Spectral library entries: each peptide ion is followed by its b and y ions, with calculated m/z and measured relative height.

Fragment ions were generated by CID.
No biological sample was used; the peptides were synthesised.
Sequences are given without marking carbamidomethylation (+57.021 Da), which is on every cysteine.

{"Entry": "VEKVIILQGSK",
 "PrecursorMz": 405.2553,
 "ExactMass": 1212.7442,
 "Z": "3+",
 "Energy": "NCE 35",
 "peaks": [[147.113, 3, "y1"], [210.116, 5, "y4^2"], [229.118, 14, "b2"], [234.145, 3, "y2"], [266.658, 29, "y5^2"], [285.186, 11, "b5^2"], [291.166, 38, "y3"], [323.200, 21, "y6^2"], [341.729, 41, "b6^2"], [357.213, 4, "b3"], [379.742, 2, "y7^2"], [398.271, 16, "b7^2"], [419.225, 57, "y4"], [429.276, 1, "y8^2"], [456.282, 5, "b4"], [462.300, 16, "b8^2"], [490.811, 1, "b9^2"], [493.324, 53, "y9^2"], [532.309, 100, "y5"], [534.327, 4, "b10^2"], [557.845, 51, "y10^2"], [569.366, 38, "b5"], [645.393, 24, "y6"], [682.450, 44, "b6"], [758.477, 2, "y7"], [795.534, 5, "b7"], [857.545, 2, "y8"], [923.592, 1, "b8"]]}

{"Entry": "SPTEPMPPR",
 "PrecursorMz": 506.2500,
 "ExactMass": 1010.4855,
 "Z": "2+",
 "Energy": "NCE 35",
 "peaks": [[175.119, 1, "y1"], [185.092, 3, "b2"], [272.172, 1, "y2"], [286.140, 2, "b3"], [299.163, 17, "y5^2"], [363.684, 1, "y6^2"], [369.224, 17, "y3"], [414.208, 3, "y7^2"], [415.182, 32, "b4"], [462.734, 9, "y8^2"], [500.265, 3, "y4"], [512.235, 1, "b5"], [597.318, 100, "y5"], [643.276, 7, "b6"], [726.360, 8, "y6"], [740.328, 1, "b7"], [827.408, 9, "y7"], [837.381, 1, "b8"], [924.461, 1, "y8"]]}

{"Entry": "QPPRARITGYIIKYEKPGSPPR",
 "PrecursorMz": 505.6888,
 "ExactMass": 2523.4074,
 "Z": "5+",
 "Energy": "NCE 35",
 "peaks": [[175.119, 5, "y1"], [185.116, 2, "y3^2"], [226.119, 2, "b2"], [228.632, 1, "y4^2"], [236.142, 1, "b6^3"], [240.140, 3, "b4^2"], [257.143, 1, "y5^2"], [272.172, 8, "y2"], [305.669, 17, "y6^2"], [323.171, 2, "b3"], [326.526, 1, "b9^3"], [344.182, 4, "y9^3"], [369.224, 21, "y3"], [369.716, 21, "y7^2"], [386.880, 10, "y10^3"], [410.251, 1, "b7^2"], [418.575, 6, "b11^3"], [424.575, 10, "y11^3"], [434.238, 5, "y8^2"], [456.257, 9, "y4"], [456.270, 9, "b12^3"], [460.775, 5, "b8^2"], [462.270, 4, "y12^3"], [479.272, 14, "b4"], [489.286, 15, "b9^2"], [498.968, 100, "b13^3"], [513.278, 11, "y5"], [515.769, 20, "y9^2"], [516.624, 13, "y13^3"], [535.631, 10, "y14^3"], [550.310, 7, "b5"], [553.323, 7, "b14^3"], [569.314, 5, "y15^3"], [570.817, 23, "b10^2"], [579.817, 53, "y10^2"], [596.337, 7, "b15^3"], [610.331, 37, "y6"], [627.359, 35, "b11^2"], [636.359, 54, "y11^2"], [639.035, 28, "b16^3"], [659.042, 2, "y17^3"], [671.386, 3, "b17^3"], [682.721, 25, "y18^3"], [683.901, 44, "b12^2"], [690.393, 6, "b18^3"], [692.901, 2, "y12^2"], [706.411, 1, "b6"], [719.404, 3, "b19^3"], [738.426, 5, "y7"], [747.949, 8, "b13^2"], [767.106, 2, "y20^3"], [774.433, 1, "y13^2"], [799.457, 1, "y21^3"], [819.495, 1, "b7"], [829.480, 1, "b14^2"], [853.467, 1, "y15^2"], [867.468, 2, "y8"], [894.002, 4, "b15^2"], [920.542, 1, "b8"], [958.049, 1, "b16^2"], [988.060, 1, "y17^2"], [1006.576, 1, "b17^2"], [1030.532, 1, "y9"], [1035.086, 1, "b18^2"], [1140.627, 1, "b10"]]}

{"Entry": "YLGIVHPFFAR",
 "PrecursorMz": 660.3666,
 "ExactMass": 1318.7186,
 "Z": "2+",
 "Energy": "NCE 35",
 "peaks": [[246.156, 1, "y2"], [277.155, 12, "b2"], [319.176, 1, "y5^2"], [334.176, 20, "b3"], [342.197, 1, "b6^2"], [387.706, 9, "y6^2"], [393.224, 3, "y3"], [437.240, 5, "y7^2"], [447.260, 11, "b4"], [464.258, 1, "b8^2"], [493.782, 6, "y8^2"], [522.293, 71, "y9^2"], [540.293, 4, "y4"], [546.329, 11, "b5"], [573.311, 1, "b10^2"], [578.835, 15, "y10^2"], [637.346, 92, "y5"], [683.388, 35, "b6"], [774.405, 100, "y6"], [780.440, 1, "b7"], [873.473, 79, "y7"], [927.509, 2, "b8"], [986.557, 3, "y8"], [1043.578, 30, "y9"], [1074.577, 2, "b9"], [1145.614, 3, "b10"], [1156.663, 1, "y10"]]}

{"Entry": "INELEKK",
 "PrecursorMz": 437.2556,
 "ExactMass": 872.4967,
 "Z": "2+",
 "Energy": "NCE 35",
 "peaks": [[147.113, 24, "y1"], [228.134, 36, "b2"], [259.171, 4, "y4^2"], [275.208, 67, "y2"], [323.692, 17, "y5^2"], [357.177, 43, "b3"], [364.203, 11, "b6^2"], [380.714, 60, "y6^2"], [404.250, 40, "y3"], [470.261, 11, "b4"], [517.334, 43, "y4"], [599.304, 36, "b5"], [646.377, 100, "y5"], [727.398, 21, "b6"], [760.420, 77, "y6"]]}

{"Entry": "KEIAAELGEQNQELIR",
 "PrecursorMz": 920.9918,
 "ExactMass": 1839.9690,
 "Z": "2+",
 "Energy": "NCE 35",
 "peaks": [[258.145, 1, "b2"], [288.203, 2, "y2"], [371.229, 7, "b3"], [401.287, 7, "y3"], [442.266, 6, "b4"], [471.251, 1, "b9^2"], [513.303, 10, "b5"], [515.270, 1, "y8^2"], [530.330, 7, "y4"], [535.280, 1, "b10^2"], [592.301, 1, "b11^2"], [600.323, 2, "y10^2"], [642.346, 16, "b6"], [656.331, 1, "b12^2"], [658.388, 7, "y5"], [664.844, 1, "y11^2"], [700.362, 1, "y12^2"], [755.430, 34, "b7"], [772.431, 17, "y6"], [777.394, 1, "b14^2"], [792.423, 3, "y14^2"], [812.451, 9, "b8"], [856.944, 5, "y15^2"], [900.490, 27, "y7"], [941.494, 11, "b9"], [1029.532, 20, "y8"], [1069.552, 12, "b10"], [1086.554, 100, "y9"], [1183.595, 5, "b11"], [1199.638, 54, "y10"], [1311.654, 6, "b12"], [1328.680, 27, "y11"], [1399.718, 23, "y12"], [1440.697, 6, "b13"], [1470.755, 19, "y13"], [1553.781, 7, "b14"], [1583.839, 9, "y14"], [1666.865, 15, "b15"], [1712.881, 3, "y15"]]}

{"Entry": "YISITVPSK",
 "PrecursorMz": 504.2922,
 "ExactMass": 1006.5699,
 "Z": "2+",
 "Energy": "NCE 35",
 "peaks": [[147.113, 1, "y1"], [234.145, 1, "y2"], [266.160, 1, "y5^2"], [277.155, 24, "b2"], [331.198, 11, "y3"], [364.187, 7, "b3"], [366.219, 1, "y7^2"], [422.761, 1, "y8^2"], [430.266, 5, "y4"], [477.271, 8, "b4"], [531.314, 44, "y5"], [578.318, 2, "b5"], [644.398, 8, "y6"], [677.387, 7, "b6"], [731.430, 100, "y7"], [774.440, 1, "b7"], [844.514, 2, "y8"], [861.472, 1, "b8"]]}

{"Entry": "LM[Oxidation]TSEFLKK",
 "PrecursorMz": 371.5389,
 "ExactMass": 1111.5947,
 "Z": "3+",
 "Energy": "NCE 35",
 "peaks": [[147.113, 3, "y1"], [194.650, 1, "y3^2"], [261.127, 6, "b2"], [268.184, 23, "y4^2"], [275.208, 3, "y2"], [332.705, 2, "y5^2"], [362.174, 7, "b3"], [376.221, 1, "y6^2"], [388.292, 8, "y3"], [426.745, 100, "y7^2"], [449.206, 3, "b4"], [483.752, 3, "b8^2"], [500.263, 35, "y8^2"], [535.360, 6, "y4"], [578.249, 7, "b5"], [664.403, 3, "y5"], [725.317, 1, "b6"], [751.435, 1, "y6"], [838.401, 1, "b7"], [852.483, 1, "y7"]]}